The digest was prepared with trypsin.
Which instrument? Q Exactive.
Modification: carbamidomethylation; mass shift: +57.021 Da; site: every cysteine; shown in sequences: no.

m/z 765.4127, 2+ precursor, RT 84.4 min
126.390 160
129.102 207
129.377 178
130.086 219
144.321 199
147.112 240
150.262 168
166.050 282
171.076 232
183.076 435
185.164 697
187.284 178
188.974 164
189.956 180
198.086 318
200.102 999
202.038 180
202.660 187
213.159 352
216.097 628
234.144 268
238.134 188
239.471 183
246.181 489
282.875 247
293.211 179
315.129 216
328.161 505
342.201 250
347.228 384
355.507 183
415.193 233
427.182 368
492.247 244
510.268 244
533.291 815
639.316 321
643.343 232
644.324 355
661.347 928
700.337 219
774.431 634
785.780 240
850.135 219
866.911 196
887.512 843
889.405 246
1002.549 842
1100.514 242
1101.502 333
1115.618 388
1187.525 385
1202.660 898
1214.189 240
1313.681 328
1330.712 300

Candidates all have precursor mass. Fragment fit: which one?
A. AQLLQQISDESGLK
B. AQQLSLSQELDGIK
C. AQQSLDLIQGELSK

Choice C (AQQSLDLIQGELSK). Matched ions (b and y): 4 for A, 6 for B and 14 for C.

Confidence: near certain, 99%
Peak labels: y1-H2O 129.102, y1-NH3 130.086, y1 147.112, b2-NH3 183.076, internal-QS-H2O 198.086, b2 200.102, internal-QS 216.097, y2 234.144, internal-QGE 315.129, b3 328.161, internal-LDL 342.201, y3 347.228, b4 415.193, b5-H2O 510.268, y5 533.291, y6-H2O 643.343, y6-NH3 644.324, y6 661.347, y7 774.431, y8 887.512, y9 1002.549, y10 1115.618, y11 1202.660, y12-NH3 1313.681, y12 1330.712